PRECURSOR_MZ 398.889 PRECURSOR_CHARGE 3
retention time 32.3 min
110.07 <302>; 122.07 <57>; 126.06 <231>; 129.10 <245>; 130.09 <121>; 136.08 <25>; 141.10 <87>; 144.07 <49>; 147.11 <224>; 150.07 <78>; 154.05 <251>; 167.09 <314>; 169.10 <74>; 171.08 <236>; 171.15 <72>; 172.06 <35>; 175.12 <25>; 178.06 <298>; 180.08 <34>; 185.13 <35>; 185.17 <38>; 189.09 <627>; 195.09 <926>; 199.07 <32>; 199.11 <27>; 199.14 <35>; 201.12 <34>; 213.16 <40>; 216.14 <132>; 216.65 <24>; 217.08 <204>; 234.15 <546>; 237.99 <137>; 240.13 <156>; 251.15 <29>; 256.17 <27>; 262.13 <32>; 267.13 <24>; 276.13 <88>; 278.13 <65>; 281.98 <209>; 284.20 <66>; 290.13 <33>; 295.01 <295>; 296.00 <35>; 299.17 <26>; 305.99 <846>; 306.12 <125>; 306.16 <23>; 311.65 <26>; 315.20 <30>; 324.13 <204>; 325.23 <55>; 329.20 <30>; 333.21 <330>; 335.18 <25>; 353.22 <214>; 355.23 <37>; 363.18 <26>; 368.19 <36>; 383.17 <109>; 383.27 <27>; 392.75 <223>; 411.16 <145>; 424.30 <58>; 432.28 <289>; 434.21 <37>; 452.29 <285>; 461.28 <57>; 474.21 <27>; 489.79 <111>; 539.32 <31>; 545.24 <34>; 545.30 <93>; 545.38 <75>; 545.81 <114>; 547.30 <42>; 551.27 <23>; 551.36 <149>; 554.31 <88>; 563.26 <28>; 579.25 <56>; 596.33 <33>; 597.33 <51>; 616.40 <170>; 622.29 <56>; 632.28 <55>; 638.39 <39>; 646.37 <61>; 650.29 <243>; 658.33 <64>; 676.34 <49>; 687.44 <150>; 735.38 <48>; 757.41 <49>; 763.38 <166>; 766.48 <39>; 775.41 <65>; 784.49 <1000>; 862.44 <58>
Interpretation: SEGHPAALVVSK [0.99]
PTMs: none; Molecular formula: C52H87N15O17; Bonds covered: 11 of 11; Protein: Protein FAM234B (FAM234B, A2RU67); Location: 568-579; Observed mass: 1193.645 Da; Residues whose order the peaks leave open: none
Ions assigned: [(147.11, "y1 +K"), (234.15, "y2 +S"), (333.21, "y3 +V"), (432.28, "y4 +V"), (216.65, "y4^2"), (616.40, "y6 +AL"), (687.44, "y7 +A"), (784.49, "y8 +P"), (392.75, "y8^2"), (461.28, "y9^2 +H"), (489.79, "y10^2 +G"), (554.31, "y11^2 +E"), (217.08, "b2 +SE"), (411.16, "b4 +GH"), (579.25, "b6 +PA"), (290.13, "b6^2"), (650.29, "b7 +A"), (763.38, "b8 +L"), (862.44, "b9 +V"), (129.10, "y1-H2O"), (130.09, "y1-NH3"), (216.14, "y2-H2O"), (315.20, "y3-H2O"), (766.48, "y8-H2O"), (545.30, "y11-H2O^2"), (199.07, "b2-H2O"), (632.28, "b7-H2O"), (189.09, "a2"), (383.17, "a4"), (622.29, "a7"), (735.38, "a8"), (141.10, "int(PA-CO)"), (167.09, "int(GH-CO)"), (169.10, "int(PA)"), (171.15, "int(VV-CO)"), (185.13, "int(AL)"), (185.17, "int(LV-CO)"), (195.09, "int(GH)"), (199.14, "int(VV)"), (213.16, "int(LV)"), (240.13, "int(PAA)"), (256.17, "int(AAL)"), (284.20, "int(ALV)"), (306.12, "int(EGH-H2O)"), (306.16, "int(HPA)"), (324.13, "int(EGH)"), (353.22, "int(PAAL)"), (355.23, "int(AALV)"), (363.18, "int(GHPA)"), (383.27, "int(ALVV)"), (452.29, "int(PAALV)"), (551.36, "int(PAALVV)"), (110.07, "immonium H"), (545.81, "y11-H2O^2 M+1")]

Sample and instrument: The specimen is from Homo sapiens. Peptides were fragmented with HCD.